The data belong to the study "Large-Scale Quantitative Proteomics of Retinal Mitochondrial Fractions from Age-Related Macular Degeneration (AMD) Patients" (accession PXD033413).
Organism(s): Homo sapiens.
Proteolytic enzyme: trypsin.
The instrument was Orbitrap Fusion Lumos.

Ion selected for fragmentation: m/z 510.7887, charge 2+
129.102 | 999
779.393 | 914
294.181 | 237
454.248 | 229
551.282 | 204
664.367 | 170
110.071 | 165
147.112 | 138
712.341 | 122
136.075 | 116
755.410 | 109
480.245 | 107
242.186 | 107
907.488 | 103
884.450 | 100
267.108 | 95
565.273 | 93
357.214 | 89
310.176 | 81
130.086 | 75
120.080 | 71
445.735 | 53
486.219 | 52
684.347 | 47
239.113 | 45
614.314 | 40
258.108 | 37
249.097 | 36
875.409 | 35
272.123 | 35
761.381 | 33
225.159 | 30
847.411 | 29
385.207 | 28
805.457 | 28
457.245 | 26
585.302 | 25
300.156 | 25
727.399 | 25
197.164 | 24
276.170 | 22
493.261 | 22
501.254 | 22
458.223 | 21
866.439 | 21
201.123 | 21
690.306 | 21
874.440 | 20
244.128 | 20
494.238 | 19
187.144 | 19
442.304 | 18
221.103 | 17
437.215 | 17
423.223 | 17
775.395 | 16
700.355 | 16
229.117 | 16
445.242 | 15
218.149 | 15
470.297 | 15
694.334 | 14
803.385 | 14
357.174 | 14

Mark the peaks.
120.080 -> Imm-F; 129.102 -> y1-H2O; 130.086 -> y1-NH3; 147.112 -> y1; 201.123 -> int(DI-CO); 225.159 -> b2-NH3; 229.117 -> int(DI); 242.186 -> b2; 244.128 -> int(KD); 258.108 -> int(AGE); 276.170 -> y2-H2O; 294.181 -> y2; 300.156 -> int(DIA); 357.174 -> int(DIAG); 357.214 -> b3; 423.223 -> y3; 442.304 -> a4; 445.242 -> y8-H2O^2; 445.735 -> y8-NH3^2; 454.248 -> y8^2; 470.297 -> b4; 480.245 -> y4; 551.282 -> y5; 664.367 -> y6; 727.399 -> b7; 761.381 -> y7-H2O; 779.393 -> y7; 907.488 -> y8

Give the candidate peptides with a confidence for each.
LKDIAGEFK
Estimated confidence: firm, 99%
Probably co-isolated: HEGLGAFYK (2+), giving 267.108 -> b2; 310.176 -> y2; 437.215 -> b4; 457.245 -> y3; 494.238 -> b5; 565.273 -> b6; 585.302 -> y5; 712.341 -> b7; 755.410 -> y7; 875.409 -> b8; 884.450 -> y8